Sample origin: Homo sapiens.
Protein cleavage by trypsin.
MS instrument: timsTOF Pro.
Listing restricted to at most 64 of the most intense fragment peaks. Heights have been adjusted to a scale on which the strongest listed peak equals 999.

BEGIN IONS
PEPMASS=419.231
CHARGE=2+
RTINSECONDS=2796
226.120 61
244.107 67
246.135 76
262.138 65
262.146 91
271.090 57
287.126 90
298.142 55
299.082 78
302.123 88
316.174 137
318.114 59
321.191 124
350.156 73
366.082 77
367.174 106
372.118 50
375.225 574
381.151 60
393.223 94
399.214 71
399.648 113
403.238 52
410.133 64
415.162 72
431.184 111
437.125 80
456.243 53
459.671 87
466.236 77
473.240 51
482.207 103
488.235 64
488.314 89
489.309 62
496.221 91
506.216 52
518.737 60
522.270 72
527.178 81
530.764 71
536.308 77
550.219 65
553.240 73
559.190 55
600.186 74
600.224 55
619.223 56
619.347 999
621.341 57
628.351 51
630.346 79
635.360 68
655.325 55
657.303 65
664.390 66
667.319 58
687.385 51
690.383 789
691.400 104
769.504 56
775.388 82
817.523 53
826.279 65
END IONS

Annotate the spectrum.
619.347  y5
690.383  y6
375.225  y3
488.314  y4
350.156  b3
262.138  y2
473.240  int. MIID

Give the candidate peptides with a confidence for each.
FAMIIDK
Posterior probability: 0.95